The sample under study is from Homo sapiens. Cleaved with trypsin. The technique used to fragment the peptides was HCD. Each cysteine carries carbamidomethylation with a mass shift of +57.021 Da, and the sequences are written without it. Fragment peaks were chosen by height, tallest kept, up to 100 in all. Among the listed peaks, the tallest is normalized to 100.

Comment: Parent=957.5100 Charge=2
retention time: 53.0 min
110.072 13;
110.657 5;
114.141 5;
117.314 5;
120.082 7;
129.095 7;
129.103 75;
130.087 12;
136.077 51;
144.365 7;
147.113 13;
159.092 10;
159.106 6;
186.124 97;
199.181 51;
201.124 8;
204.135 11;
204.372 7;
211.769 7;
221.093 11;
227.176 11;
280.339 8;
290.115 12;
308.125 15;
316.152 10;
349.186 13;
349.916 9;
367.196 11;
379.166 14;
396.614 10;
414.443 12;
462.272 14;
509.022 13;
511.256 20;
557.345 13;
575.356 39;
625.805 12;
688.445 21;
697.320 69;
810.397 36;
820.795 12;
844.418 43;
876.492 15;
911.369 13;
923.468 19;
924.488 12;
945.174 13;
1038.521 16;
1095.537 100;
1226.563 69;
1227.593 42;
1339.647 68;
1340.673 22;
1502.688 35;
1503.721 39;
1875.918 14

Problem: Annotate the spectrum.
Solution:
1095.54  y11
186.12  y2-18
129.10  y1-18
1226.56  y12
697.32  y7
1339.65  y13
136.08  Y immonium
199.18  a2
844.42  y16^2
575.36  b5
810.40  y8
688.45  b6
511.26  y5
923.47  y9
1038.52  y10
876.49  b8
308.13  GSY internal
462.27  IGKY internal
147.11  y1
349.19  y3-18
557.35  b5-18
290.12  GSY-18 internal
130.09  y1-17
204.14  y2
367.20  y3
227.18  b2
221.09  YG internal

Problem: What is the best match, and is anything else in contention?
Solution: LIGKYLMGDLLGEGSYGK - 0.99